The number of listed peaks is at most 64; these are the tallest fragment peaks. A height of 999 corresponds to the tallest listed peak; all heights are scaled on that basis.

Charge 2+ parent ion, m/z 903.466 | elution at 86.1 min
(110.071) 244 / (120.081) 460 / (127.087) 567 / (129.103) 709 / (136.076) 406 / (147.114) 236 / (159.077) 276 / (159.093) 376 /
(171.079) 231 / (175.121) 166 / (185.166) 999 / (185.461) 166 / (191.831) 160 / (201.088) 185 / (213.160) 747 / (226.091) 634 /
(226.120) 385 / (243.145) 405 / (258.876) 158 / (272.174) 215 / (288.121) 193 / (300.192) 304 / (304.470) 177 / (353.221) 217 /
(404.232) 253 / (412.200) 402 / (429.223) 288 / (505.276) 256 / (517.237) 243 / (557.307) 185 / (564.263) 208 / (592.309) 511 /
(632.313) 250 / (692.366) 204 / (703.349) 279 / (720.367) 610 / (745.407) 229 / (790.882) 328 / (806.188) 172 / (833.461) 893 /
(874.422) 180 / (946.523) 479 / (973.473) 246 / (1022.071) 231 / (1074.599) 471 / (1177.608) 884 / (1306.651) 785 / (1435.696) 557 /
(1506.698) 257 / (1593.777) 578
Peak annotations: y1-H2O (129.103), y1 (147.114), internal SA (159.077), imm W (159.093), a2 (185.166), internal AE (201.088), b2 (213.160), internal SAE (288.121), b3 (300.192), b4-H2O (353.221), y3 (404.232), y4 (505.276), y5 (592.309), y6-NH3 (703.349), y6 (720.367), y7 (833.461), y8 (946.523), b9 (973.473), y9 (1074.599), y10 (1177.608), y11 (1306.651), y12 (1435.696), y14 (1593.777)
Proposed peptides:
1) VLSAEECQLIQSTWAK, probability 99%
Calculated mass: 1804.9029 Da; Share of listed intensity explained: 59%; Protein match: Hemoglobin subunit alpha-D-like (LOC110089112, A0A6J0V5V6); Protein's organism: Pogona vitticeps

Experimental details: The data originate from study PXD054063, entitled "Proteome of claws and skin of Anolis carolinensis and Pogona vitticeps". The study covers Anolis carolinensis and Pogona vitticeps. Sample details: material: back skin. Digestion enzyme: trypsin. Spectra from Orbitrap Exploris 480, fragmentation method HCD.